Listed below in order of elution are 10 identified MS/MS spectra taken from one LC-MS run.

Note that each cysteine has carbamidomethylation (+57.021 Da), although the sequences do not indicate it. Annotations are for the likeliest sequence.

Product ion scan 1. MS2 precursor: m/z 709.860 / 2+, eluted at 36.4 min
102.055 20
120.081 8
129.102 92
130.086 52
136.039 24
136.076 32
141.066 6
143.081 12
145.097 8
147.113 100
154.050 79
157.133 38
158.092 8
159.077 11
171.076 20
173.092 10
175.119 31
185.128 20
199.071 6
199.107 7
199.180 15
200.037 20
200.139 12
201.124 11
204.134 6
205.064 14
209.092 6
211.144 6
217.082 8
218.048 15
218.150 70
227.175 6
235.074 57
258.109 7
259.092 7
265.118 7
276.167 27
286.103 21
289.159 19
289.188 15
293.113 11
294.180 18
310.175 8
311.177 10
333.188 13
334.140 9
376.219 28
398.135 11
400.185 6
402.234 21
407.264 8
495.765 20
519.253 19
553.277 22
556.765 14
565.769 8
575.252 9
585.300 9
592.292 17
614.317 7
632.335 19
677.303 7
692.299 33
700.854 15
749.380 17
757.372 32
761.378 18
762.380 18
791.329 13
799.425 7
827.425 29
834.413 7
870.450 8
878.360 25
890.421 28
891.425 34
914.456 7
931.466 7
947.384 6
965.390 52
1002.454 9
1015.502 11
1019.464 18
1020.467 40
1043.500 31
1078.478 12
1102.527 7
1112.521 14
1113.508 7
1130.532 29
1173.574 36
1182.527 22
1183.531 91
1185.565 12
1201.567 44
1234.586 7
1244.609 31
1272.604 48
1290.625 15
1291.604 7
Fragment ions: 147.113 [y1] | 218.150 [y2] | 289.188 [y3] | 376.219 [y4] | 592.292 [y6] | 834.413 [y8] | 495.765 [y9++] | 553.277 [y10++] | 1234.586 [y11] | 185.128 [b2] | 585.300 [b5] | 827.425 [b7] | 914.456 [b8] | 1043.500 [b9] | 1130.532 [b10] | 565.769 [b10++] | 1201.567 [b11] | 1272.604 [b12] | 129.102 [y1-H2O] | 130.086 [y1-NH3] | 200.139 [y2-H2O] | 201.124 [y2-NH3] | 1112.521 [b10-H2O] | 1113.508 [b10-NH3] | 556.765 [b10-H2O++] | 157.133 [a2] | 799.425 [a7] | 1015.502 [a9] | 1173.574 [a11] | 1244.609 [a12] | 700.854 [parent-H2O++] | 102.055 [immonium E]
Peptide candidates:
* ALEDRLESESAAK, probability 99%
Backbone bonds with an ion: 10 of 12
Measured neutral mass: 1417.705 Da
Order taken from the database: A1-L2, L6-E7
Further peaks fit a co-eluting peptide: SM(+15.99)YEEEINETR (2+), giving 175.119 [y1] | 235.074 [b2] | 276.167 [y2] | 398.135 [b3] | 519.253 [y4] | 632.335 [y5] | 761.378 [y6] | 890.421 [y7] | 1019.464 [y8] | 1182.527 [y9]

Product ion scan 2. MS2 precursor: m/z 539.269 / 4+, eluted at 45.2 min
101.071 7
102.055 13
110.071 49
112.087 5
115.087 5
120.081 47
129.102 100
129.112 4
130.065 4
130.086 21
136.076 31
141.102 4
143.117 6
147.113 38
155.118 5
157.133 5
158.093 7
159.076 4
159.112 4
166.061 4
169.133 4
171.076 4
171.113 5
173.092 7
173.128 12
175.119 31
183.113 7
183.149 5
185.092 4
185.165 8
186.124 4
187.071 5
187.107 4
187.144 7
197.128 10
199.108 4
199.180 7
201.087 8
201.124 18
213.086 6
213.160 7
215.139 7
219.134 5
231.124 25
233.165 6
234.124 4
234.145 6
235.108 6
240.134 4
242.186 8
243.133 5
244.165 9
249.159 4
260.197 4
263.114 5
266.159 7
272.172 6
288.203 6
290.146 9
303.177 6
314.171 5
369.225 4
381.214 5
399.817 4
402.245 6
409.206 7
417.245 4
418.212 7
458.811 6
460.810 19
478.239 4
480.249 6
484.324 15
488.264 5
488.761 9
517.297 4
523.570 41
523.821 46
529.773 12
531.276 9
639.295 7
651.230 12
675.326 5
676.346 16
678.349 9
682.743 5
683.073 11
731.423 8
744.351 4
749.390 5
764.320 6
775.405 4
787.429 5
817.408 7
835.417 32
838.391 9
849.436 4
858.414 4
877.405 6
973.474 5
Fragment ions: 175.119 [y1] | 303.177 [y3] | 402.245 [y4] | 531.276 [y5] | 678.349 [y6] | 749.390 [y7] | 973.474 [y9] | 838.391 [y15++] | 240.134 [b4++] | 158.093 [y1-NH3] | 478.239 [y9-H2O++] | 676.346 [b6-CH4SO] | 102.055 [immonium E] | 110.071 [immonium H] | 112.087 [immonium R-NH3] | 120.081 [immonium F] | 129.112 [immonium R]
Peptide candidates:
* KNVHM(+15.99)NDNVLHSAFEVGAR, probability 90%
Backbone bonds with an ion: 8 of 18
Measured neutral mass: 2153.047 Da
Order taken from the database: K1-H4, M5-L10, H11-S12, G17-A18

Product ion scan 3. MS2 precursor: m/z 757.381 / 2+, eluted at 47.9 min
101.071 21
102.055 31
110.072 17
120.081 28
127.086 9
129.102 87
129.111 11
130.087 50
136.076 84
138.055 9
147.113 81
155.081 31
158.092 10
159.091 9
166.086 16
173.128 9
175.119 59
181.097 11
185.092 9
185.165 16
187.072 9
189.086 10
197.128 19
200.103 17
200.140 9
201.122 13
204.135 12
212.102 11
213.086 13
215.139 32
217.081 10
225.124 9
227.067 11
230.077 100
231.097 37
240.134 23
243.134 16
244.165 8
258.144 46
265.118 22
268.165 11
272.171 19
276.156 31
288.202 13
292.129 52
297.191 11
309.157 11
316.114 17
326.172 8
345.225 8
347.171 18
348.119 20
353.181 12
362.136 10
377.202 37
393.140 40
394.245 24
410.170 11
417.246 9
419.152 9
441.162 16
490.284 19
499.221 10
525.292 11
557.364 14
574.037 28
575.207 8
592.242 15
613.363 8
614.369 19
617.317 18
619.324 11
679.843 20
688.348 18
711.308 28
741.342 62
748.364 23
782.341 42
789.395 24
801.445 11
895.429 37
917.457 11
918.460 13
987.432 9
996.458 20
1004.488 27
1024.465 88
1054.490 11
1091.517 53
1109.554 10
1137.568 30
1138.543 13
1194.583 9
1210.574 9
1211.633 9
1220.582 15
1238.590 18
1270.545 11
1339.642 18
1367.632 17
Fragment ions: 147.113 [y1] | 276.156 [y2] | 377.202 [y3] | 490.284 [y4] | 619.324 [y5] | 918.460 [y8] | 711.308 [b6] | 782.341 [b7] | 895.429 [b8] | 1024.465 [b9] | 1137.568 [b10] | 1238.590 [b11] | 1367.632 [b12] | 129.102 [y1-H2O] | 130.087 [y1-NH3] | 258.144 [y2-H2O] | 1220.582 [b11-H2O] | 155.081 [a2] | 1109.554 [a10] | 1339.642 [a12] | 748.364 [parent-H2O++] | 316.114 [internal EDA] | 101.071 [immonium Q] | 102.055 [immonium E]
Peptide candidates:
* (-17.03)-QAQREDALELTEK, probability 99%
Backbone bonds with an ion: 8 of 12
Measured neutral mass: 1512.747 Da
Order taken from the database: Q1-E5

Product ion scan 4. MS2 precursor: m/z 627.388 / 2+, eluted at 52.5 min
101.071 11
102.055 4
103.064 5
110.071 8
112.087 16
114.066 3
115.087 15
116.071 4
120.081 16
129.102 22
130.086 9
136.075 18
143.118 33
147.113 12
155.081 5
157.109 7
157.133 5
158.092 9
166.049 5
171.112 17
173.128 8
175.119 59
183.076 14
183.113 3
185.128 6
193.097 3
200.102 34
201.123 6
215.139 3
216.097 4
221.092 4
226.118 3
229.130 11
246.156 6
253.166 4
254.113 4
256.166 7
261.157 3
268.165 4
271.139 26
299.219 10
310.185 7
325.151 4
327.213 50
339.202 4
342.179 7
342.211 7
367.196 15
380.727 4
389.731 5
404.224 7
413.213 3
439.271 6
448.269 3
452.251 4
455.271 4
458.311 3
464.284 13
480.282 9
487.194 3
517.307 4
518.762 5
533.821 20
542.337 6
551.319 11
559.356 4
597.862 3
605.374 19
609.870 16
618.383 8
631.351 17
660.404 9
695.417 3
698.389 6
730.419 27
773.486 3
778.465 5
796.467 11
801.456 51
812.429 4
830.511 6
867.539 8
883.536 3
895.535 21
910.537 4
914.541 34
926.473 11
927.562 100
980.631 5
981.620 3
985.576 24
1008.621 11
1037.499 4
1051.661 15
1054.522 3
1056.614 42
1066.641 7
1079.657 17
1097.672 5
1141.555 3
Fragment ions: 175.119 [y1] | 246.156 [y2] | 458.311 [y4] | 559.356 [y5] | 660.404 [y6] | 773.486 [y7] | 830.511 [y8] | 927.562 [y9] | 464.284 [y9++] | 542.337 [y10++] | 171.112 [b2] | 327.213 [b3] | 695.417 [b7] | 796.467 [b8] | 895.535 [b9] | 448.269 [b9++] | 1008.621 [b10] | 1079.657 [b11] | 157.109 [y1-H2O] | 158.092 [y1-NH3] | 229.130 [y2-NH3] | 342.211 [y3-NH3] | 910.537 [y9-NH3] | 1066.641 [y10-NH3] | 533.821 [y10-NH3++] | 310.185 [b3-NH3] | 778.465 [b8-H2O] | 389.731 [b8-H2O++] | 439.271 [b9-H2O++] | 143.118 [a2] | 299.219 [a3] | 867.539 [a9] | 980.631 [a10] | 1051.661 [a11] | 618.383 [parent-H2O++] | 155.081 [internal PG] | 157.133 [internal LA-CO] | 173.128 [internal TV-CO] | 183.113 [internal TV-H2O] | 185.128 [internal LA] | 201.123 [internal TV] | 215.139 [internal LT] | 268.165 [internal PGL] | 112.087 [immonium R-NH3]
Peptide candidates:
* GIRPGLTTVLAR, probability 99%
Backbone bonds with an ion: 10 of 11
Measured neutral mass: 1252.761 Da
Order taken from the database: G1-I2
Further peaks fit a co-eluting peptide: AQAALAVNISAAR (2+), giving 200.102 [b2] | 271.139 [b3] | 342.179 [b4] | 404.224 [y4] | 517.307 [y5] | 631.351 [y6] | 730.419 [y7] | 801.456 [y8] | 914.541 [y9] | 985.576 [y10] | 1056.614 [y11]

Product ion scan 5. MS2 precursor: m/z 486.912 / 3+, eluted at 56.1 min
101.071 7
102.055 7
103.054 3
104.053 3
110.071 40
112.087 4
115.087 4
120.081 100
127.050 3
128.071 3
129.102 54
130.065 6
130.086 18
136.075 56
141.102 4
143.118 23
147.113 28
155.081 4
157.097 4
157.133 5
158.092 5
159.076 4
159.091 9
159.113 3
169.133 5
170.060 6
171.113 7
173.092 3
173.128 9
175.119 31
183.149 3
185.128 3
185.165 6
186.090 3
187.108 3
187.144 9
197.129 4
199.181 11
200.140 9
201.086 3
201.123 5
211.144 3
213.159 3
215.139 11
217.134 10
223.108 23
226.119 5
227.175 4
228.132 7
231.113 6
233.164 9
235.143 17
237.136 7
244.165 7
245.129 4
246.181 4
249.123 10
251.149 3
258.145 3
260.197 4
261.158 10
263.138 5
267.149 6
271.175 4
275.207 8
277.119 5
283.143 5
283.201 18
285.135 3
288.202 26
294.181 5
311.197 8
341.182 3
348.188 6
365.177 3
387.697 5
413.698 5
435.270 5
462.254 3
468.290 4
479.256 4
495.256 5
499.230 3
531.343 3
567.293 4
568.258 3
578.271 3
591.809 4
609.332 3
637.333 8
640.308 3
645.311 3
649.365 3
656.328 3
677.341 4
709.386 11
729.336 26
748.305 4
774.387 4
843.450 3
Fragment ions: 147.113 [y1] | 294.181 [y2] | 479.256 [y4] | 637.333 [y6] | 774.387 [y7] | 387.697 [y7++] | 129.102 [y1-H2O] | 130.086 [y1-NH3] | 568.258 [b4-H2O] | 101.071 [a1] | 110.071 [immonium H] | 120.081 [immonium F] | 136.075 [immonium Y]
Peptide candidates:
* QFYFVHSAGQFK, probability 90%
Backbone bonds with an ion: 5 of 11
Measured neutral mass: 1457.714 Da
Order taken from the database: Q1-V5, S7-A8, G9-Q10

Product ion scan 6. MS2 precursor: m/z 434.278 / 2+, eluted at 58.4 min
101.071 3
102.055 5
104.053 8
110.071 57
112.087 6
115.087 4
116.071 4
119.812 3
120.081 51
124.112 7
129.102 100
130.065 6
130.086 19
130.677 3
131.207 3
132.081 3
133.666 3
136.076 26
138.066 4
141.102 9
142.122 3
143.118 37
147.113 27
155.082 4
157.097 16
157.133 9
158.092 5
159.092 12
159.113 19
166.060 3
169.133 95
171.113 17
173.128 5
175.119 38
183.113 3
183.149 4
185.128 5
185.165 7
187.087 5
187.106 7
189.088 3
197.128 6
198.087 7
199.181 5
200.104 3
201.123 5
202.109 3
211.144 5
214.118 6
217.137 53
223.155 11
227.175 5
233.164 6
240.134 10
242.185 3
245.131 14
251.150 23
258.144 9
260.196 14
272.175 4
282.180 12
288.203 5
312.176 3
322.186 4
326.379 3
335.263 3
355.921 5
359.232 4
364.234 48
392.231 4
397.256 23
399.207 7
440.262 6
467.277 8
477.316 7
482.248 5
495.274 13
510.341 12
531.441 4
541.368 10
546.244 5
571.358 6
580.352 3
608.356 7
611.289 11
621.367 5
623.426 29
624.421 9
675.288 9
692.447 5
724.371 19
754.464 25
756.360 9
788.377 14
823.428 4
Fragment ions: 147.113 [y1] | 260.196 [y2] | 397.256 [y3] | 510.341 [y4] | 623.426 [y5] | 754.464 [y6] | 245.131 [b2] | 608.356 [b5] | 129.102 [y1-H2O] | 130.086 [y1-NH3] | 242.185 [y2-H2O] | 217.137 [a2] | 364.234 [internal LLH] | 477.316 [internal LLHI] | 495.274 [internal MLLH] | 104.053 [immonium M] | 110.071 [immonium H]
Peptide candidates:
* LMLLHIK, probability 99%
Backbone bonds with an ion: 6 of 6
Measured neutral mass: 866.541 Da
Order taken from the database: none

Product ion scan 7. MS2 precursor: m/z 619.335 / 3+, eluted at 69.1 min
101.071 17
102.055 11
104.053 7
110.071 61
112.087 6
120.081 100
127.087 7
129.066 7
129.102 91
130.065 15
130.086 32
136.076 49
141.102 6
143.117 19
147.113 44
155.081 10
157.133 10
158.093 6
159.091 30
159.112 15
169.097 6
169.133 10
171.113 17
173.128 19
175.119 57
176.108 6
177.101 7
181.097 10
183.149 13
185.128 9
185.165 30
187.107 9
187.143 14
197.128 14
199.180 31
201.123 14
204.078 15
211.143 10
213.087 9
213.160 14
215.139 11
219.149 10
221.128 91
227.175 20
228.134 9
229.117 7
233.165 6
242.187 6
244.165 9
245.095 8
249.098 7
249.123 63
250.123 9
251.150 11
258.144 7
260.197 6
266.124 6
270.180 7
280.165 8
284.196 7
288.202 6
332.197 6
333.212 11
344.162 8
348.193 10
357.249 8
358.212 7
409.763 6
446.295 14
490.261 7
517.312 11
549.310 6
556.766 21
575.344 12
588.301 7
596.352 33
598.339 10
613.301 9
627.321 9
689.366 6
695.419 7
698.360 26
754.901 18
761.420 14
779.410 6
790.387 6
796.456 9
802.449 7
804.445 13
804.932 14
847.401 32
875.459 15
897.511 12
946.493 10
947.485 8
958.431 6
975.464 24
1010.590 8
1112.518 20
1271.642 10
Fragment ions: 175.119 [y1] | 490.261 [y4] | 627.321 [y5] | 790.387 [y6] | 847.401 [y7] | 975.464 [y8] | 1112.518 [y9] | 556.766 [y9++] | 613.301 [y10++] | 698.360 [y12++] | 754.901 [y13++] | 804.445 [y14++] | 249.123 [b2] | 348.193 [b3] | 158.093 [y1-NH3] | 958.431 [y8-NH3] | 221.128 [a2] | 270.180 [internal VLG] | 284.196 [internal LGL] | 101.071 [immonium Q] | 110.071 [immonium H] | 112.087 [immonium R-NH3] | 120.081 [immonium F] | 136.076 [immonium Y]
Peptide candidates:
* TFVLGLLHQGYHSLDR, probability 99%
Backbone bonds with an ion: 11 of 15
Measured neutral mass: 1854.983 Da
Order taken from the database: T1-F2, G5-L6, S13-D15

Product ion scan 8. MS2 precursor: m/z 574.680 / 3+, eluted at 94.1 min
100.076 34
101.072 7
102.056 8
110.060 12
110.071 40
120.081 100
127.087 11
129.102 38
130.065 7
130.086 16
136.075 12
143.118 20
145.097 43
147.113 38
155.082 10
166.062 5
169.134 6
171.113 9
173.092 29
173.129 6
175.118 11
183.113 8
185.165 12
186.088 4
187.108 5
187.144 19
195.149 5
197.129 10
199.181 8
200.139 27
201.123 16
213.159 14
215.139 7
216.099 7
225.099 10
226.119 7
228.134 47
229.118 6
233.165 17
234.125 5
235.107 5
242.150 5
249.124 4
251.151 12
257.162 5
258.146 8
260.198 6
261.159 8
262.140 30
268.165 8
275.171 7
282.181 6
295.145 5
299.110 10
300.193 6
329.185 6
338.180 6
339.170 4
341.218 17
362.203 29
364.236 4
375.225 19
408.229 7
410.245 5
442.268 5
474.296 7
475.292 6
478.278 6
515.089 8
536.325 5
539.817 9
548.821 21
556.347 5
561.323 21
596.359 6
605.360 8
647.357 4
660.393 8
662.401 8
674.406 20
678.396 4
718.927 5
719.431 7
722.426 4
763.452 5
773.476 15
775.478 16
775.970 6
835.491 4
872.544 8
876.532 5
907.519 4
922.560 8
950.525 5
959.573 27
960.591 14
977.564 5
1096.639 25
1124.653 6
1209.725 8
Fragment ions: 147.113 [y1] | 262.140 [y2] | 375.225 [y3] | 474.296 [y4] | 561.323 [y5] | 674.406 [y6] | 773.476 [y7] | 872.544 [y8] | 959.573 [y9] | 1096.639 [y10] | 548.821 [y10++] | 1209.725 [y11] | 605.360 [y11++] | 718.927 [y13++] | 775.478 [y14++] | 173.092 [b2] | 763.452 [b7] | 129.102 [y1-H2O] | 130.086 [y1-NH3] | 539.817 [y10-H2O++] | 596.359 [y11-H2O++] | 155.082 [b2-H2O] | 268.165 [b3-H2O] | 722.426 [b14-NH3++] | 145.097 [a2] | 282.181 [internal VLS-H2O] | 300.193 [internal VLS] | 329.185 [internal TLN] | 338.180 [internal IHS] | 341.218 [internal LNI] | 364.236 [internal IIH] | 442.268 [internal TLNI] | 478.278 [internal NIIH] | 110.071 [immonium H] | 719.431 [y13++ isotope]
Peptide candidates:
* ATLNIIHSVVLSVLDK, probability 99%
Backbone bonds with an ion: 13 of 15
Measured neutral mass: 1721.018 Da
Order taken from the database: A1-T2, N4-I5

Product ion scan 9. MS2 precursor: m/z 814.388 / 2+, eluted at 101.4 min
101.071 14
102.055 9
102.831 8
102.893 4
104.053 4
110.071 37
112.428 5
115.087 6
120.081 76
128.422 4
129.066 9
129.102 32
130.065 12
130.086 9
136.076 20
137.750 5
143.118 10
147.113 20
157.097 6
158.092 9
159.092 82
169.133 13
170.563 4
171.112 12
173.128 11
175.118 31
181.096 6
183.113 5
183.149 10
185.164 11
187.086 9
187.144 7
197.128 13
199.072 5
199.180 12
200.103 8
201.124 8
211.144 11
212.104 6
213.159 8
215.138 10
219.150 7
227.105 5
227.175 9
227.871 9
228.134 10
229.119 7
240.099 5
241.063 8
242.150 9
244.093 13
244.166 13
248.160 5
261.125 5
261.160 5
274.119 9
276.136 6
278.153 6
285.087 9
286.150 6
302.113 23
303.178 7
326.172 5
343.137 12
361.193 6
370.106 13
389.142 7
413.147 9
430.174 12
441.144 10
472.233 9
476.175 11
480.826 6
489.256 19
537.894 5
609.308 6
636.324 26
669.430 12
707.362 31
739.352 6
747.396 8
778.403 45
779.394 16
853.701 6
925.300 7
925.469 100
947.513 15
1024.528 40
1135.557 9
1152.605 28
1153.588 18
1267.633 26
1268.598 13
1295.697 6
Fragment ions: 175.118 [y1] | 303.178 [y2] | 489.256 [y3] | 636.324 [y4] | 707.362 [y5] | 778.403 [y6] | 925.469 [y7] | 1024.528 [y8] | 1152.605 [y9] | 1267.633 [y10] | 476.175 [b4] | 158.092 [y1-NH3] | 286.150 [y2-NH3] | 472.233 [y3-NH3] | 1135.557 [y9-NH3] | 343.137 [b3-H2O] | 228.134 [internal QV] | 244.093 [internal DQ] | 274.119 [internal SW] | 302.113 [internal WD] | 389.142 [internal SWD] | 430.174 [internal WDQ] | 101.071 [immonium Q] | 120.081 [immonium F] | 159.092 [immonium W]
Peptide candidates:
* SSWDQVFAAFWQR, probability 99%
Backbone bonds with an ion: 10 of 12
Measured neutral mass: 1626.761 Da
Order taken from the database: S1-W3

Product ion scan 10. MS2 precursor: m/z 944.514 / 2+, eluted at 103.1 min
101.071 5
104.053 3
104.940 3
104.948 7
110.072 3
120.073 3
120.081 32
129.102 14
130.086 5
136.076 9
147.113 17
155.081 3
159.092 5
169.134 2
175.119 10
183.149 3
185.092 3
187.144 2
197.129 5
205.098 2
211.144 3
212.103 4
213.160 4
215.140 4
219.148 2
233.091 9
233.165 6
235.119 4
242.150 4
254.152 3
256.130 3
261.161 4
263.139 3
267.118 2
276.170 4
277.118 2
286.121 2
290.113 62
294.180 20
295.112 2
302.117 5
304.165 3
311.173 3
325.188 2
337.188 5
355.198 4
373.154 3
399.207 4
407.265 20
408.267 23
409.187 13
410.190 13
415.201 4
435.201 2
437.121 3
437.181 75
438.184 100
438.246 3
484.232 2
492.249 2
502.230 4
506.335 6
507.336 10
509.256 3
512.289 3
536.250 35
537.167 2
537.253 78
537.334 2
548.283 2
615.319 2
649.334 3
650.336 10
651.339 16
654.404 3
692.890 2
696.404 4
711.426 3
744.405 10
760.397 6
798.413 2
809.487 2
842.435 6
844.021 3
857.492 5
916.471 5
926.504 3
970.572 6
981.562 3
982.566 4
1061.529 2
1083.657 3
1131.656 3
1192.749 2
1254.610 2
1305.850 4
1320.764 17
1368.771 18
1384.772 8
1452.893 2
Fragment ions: 175.119 [y1] | 304.165 [y2] | 435.201 [y3] | 548.283 [y4] | 744.405 [y6] | 857.492 [y7] | 970.572 [y8] | 1083.657 [y9] | 1384.772 [y12] | 692.890 [y12++] | 215.140 [b2] | 1320.764 [y12-CH4SO] | 197.129 [b2-H2O] | 415.201 [b4-H2O] | 187.144 [a2] | 104.053 [immonium M]
Peptide candidates:
* ITMSAPGM(+15.99)ILLPVIMER, probability 90%
Backbone bonds with an ion: 10 of 16
Measured neutral mass: 1887.013 Da
Order taken from the database: I1-T2, M3-A5, P6-M8, P12-V13

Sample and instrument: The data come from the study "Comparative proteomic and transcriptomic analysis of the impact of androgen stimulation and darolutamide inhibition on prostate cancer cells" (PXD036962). This sample is of Homo sapiens origin. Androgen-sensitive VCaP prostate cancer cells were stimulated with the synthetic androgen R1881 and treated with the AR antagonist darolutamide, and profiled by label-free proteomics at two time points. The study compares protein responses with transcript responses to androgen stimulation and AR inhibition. VCaP cells lysed in 5% SDS, trypsin digestion (S-trap), high-pH reverse phase fractionation into 6 fractions, 2 h nanoLC-MS/MS on Q Exactive Plus, label-free quantification with MaxQuant. Sample conditions: strain: VCaP; material: prostate cancer cell line. Protease: trypsin. The instrument was Q Exactive Plus, and the fragmentation method was HCD.